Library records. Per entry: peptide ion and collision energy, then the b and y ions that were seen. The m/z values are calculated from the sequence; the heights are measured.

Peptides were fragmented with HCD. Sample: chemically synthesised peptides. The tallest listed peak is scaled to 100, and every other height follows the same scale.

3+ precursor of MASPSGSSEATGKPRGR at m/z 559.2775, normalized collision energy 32
175.1190 2 y1
203.0849 19 b2
290.1169 13 b3
421.7514 4 y8 2+
529.7887 8 y10 2+
573.3047 9 y11 2+
601.8154 25 y12 2+
645.3315 51 y13 2+
693.8578 100 y14 2+
737.3738 72 y15 2+
772.8924 33 y16 2+

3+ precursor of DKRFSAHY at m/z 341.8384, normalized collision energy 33
182.0812 100 y1
200.6188 3 b3 2+
239.1082 2 y4 2+
244.1292 2 b2
317.6690 2 b5 2+
319.1401 46 y2
353.1876 7 b6 2+
390.1772 10 y3
390.6930 32 y6 2+
400.2303 6 b3
421.7170 15 b7 2+
454.7405 37 y7 2+
477.2092 11 y4
547.2987 2 b4
624.2776 3 y5
634.3307 4 b5
705.3679 10 b6

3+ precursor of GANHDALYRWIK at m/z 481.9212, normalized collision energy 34
129.0659 40 b2
147.1128 100 y1
260.1969 13 y2
383.2239 9 y5 2+
495.1946 21 b5
499.7438 67 b9 2+
532.7980 27 y8 2+
566.2318 21 b6
592.7834 42 b10 2+
601.3275 53 y9 2+
649.3254 25 b11 2+
658.3489 38 y10 2+
765.4406 36 y5
949.5618 17 y7

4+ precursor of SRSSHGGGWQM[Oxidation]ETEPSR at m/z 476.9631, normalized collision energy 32
175.1190 17 y1
180.1055 10 y3 2+
262.1510 9 y2
278.1353 10 b5 2+
306.6461 6 b6 2+
335.1568 6 b7 2+
347.4934 4 b10 3+
359.2037 100 y3
363.6675 10 b8 2+
396.5052 11 b11 3+
418.2045 13 b4
433.1896 3 y7 2+
456.7072 54 b9 2+
473.2020 4 b13 3+
488.2463 39 y4
520.7365 67 b10 2+
555.2634 11 b5
589.2940 60 y5
594.2542 11 b11 2+
658.7755 10 b12 2+
718.3366 28 y6
726.3278 8 b8
865.3720 4 y7
912.4071 6 b9

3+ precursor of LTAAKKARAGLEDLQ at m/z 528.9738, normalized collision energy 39
147.0764 100 y1
215.1390 19 b2
260.1605 7 y2
286.1761 10 b3
357.2133 7 b4
420.7743 1 b8 2+
456.2929 1 b9 2+
484.8036 9 b10 2+
541.3456 7 b11 2+
605.8669 10 b12 2+
663.3804 93 b13 2+
684.4403 1 b7
685.8912 1 y13 2+
719.9225 6 b14 2+
901.4738 1 y8
968.6000 3 b10
972.5109 2 y9
1100.6058 1 y10
1325.7535 12 b13

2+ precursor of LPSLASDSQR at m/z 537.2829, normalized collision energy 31
175.1190 5 y1
211.1441 19 b2
298.1761 20 b3
332.1565 1 y6 2+
388.6985 1 y7 2+
390.2096 13 y3
411.2602 3 b4
480.7409 100 y9 2+
482.2973 2 b5
505.2365 6 y4
592.2686 33 y5
663.3057 56 y6
684.3563 1 b7
776.3897 31 y7
863.4218 85 y8
960.4745 17 y9

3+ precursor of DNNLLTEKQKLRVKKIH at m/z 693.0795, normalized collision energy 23
156.0768 57 y1
230.0771 22 b2
269.1608 8 y2
344.1201 28 b3
397.2558 3 y3
447.3058 5 y7 2+
457.2041 23 b4
511.3533 5 y8 2+
570.2882 5 b5
575.3826 6 y9 2+
639.4301 12 y10 2+
703.9514 19 y11 2+
754.4752 74 y12 2+
811.0172 100 y13 2+
840.9914 8 b14 2+
867.5593 19 y14 2+
905.0389 20 b15 2+
924.5807 16 y15 2+
961.5809 48 b16 2+

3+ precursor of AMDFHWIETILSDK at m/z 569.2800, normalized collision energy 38
147.1128 32 y1
175.0895 100 y3 2+
203.0849 18 b2
231.6316 1 y4 2+
262.1397 38 y2
288.1736 1 y5 2+
301.6232 1 b5 2+
318.1118 4 b3
349.1718 83 y3
462.2558 70 y4
575.3399 17 y5
602.2391 11 b5
621.3299 21 y10 2+
676.3876 25 y6
694.8641 2 y11 2+
752.3776 5 y12 2+
788.3185 10 b6
805.4302 25 y7
817.8978 2 y13 2+
901.4025 5 b7
918.5142 26 y8
1030.4451 3 b8
1104.5935 27 y9
1131.4928 1 b9
1241.6525 2 y10

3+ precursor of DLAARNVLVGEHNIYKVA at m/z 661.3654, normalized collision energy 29
189.1234 53 y2
229.1183 21 b2
300.1554 6 b3
317.2183 17 y3
370.7061 19 b7 2+
422.7374 23 y7 2+
427.2481 9 b8 2+
480.2816 11 y4
505.2931 3 b10 2+
515.7695 11 y9 2+
527.2936 4 b5
565.3036 9 y10 2+
593.3657 8 y5
638.3439 37 b12 2+
641.3365 10 b6
695.3653 88 b13 2+
707.4086 11 y6
740.4050 31 b7
751.9073 94 b14 2+
833.4390 100 b15 2+
841.9705 17 y15 2+
844.4676 9 y7
853.4890 30 b8
877.4890 7 y16 2+
897.4865 72 b16 2+
952.5574 16 b9
1009.5789 5 b10
1030.5316 10 y9
1129.6000 5 y10
1138.6215 17 b11

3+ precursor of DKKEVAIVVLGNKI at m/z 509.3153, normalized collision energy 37
132.1019 8 y1
244.1292 9 b2
260.1969 47 y2
272.6763 5 y5 2+
336.1898 8 b6 2+
372.2242 12 b3
374.2398 18 y3
392.7318 14 b7 2+
431.2613 100 y4
442.2660 12 b8 2+
501.2667 12 b4
544.3453 94 y5
600.3351 29 b5
643.4138 60 y6
671.3723 56 b6
742.4822 26 y7
784.4564 66 b7
855.5662 7 y8
883.5247 37 b8
982.5931 8 b9